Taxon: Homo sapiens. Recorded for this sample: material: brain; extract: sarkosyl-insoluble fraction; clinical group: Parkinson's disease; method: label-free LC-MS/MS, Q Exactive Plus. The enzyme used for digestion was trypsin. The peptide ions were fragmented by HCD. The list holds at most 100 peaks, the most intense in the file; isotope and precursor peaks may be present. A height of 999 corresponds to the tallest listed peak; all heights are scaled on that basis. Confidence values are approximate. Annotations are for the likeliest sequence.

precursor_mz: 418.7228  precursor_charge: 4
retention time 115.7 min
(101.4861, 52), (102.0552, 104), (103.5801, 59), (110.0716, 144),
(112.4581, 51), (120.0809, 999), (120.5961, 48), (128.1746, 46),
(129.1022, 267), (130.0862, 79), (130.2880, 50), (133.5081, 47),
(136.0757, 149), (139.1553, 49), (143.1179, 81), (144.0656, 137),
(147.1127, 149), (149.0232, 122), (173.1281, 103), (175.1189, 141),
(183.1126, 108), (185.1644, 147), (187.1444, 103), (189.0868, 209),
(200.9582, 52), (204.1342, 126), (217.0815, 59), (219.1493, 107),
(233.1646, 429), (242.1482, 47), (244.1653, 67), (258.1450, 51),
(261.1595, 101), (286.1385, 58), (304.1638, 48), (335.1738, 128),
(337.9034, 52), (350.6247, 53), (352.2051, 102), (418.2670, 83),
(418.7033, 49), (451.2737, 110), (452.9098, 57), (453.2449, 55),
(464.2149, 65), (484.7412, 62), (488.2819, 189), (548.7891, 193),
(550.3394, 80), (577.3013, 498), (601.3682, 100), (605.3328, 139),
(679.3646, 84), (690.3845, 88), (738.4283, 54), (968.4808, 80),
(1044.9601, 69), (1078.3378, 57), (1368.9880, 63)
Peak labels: 102.0552 E immonium; 110.0716 H immonium; 120.0809 F immonium; 175.1189 y1; 189.0868 a2; 217.0815 b2; 304.1638 y2; 452.9098 y11^3; 453.2449 y11^3 iso1; 484.7412 y8^2; 488.2819 y4; 548.7891 y9^2; 601.3682 y5; 605.3328 y10^2; 738.4283 y6; 968.4808 y8
Rank 1: DTVFLKDN[+0.9840]HLAIER
Confidence in the match: strong, 95%
Error: -0.4 ppm
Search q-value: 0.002
Protein: Band 4.1-like protein 1 (EPB41L1, Q9H4G0)
Protein's organism: Homo sapiens
Residues the ladder does not order: D1-T2, D7-N8, A11-I12